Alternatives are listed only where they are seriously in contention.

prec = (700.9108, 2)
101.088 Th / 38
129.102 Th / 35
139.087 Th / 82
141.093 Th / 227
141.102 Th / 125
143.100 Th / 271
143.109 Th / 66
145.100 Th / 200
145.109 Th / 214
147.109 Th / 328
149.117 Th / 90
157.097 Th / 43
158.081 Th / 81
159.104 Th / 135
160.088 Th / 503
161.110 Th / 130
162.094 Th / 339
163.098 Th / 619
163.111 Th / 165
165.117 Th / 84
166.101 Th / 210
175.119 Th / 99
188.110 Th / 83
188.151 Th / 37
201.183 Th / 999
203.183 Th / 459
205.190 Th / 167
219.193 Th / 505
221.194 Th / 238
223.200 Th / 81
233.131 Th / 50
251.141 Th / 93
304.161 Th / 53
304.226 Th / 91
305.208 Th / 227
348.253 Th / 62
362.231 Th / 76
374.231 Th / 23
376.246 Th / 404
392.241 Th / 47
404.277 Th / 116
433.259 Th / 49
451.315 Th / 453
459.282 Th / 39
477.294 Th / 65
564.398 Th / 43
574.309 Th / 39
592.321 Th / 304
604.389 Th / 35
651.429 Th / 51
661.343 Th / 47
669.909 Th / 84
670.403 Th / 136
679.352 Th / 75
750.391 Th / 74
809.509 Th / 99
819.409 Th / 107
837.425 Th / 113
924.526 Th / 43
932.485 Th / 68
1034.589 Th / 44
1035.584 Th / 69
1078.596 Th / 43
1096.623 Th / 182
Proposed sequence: [iTRAQ8plex]-ATDSASIK[iTRAQ8plex]
How sure: 99%
Mass error: -4.4 ppm
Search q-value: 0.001
Protein match: Chaperon-like protein for quinone binding in photosystem II (MAE_06730, B0JPI4)
Organism: Microcystis aeruginosa
Residues the ladder does not order: none
Peak assignments: y1+ = 451.315, y2+ = 564.398, y3+ = 651.429, y6+ = 924.526, b1+ = 376.246, b2+ = 477.294, b3+ = 592.321, b4+ = 679.352, b5+ = 750.391, b6+ = 837.425, b2-H2O+ = 459.282, b3-H2O+ = 574.309, b4-H2O+ = 661.343, b6-H2O+ = 819.409, b7-H2O+ = 932.485, a1+ = 348.253, intact tag = 305.208

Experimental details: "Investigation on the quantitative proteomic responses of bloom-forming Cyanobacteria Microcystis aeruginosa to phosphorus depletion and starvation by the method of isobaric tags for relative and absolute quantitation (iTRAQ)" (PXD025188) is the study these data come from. Sample from Microcystis aeruginosa. Enzyme: trypsin. MS instrument: Q Exactive HF | fragmentation: HCD.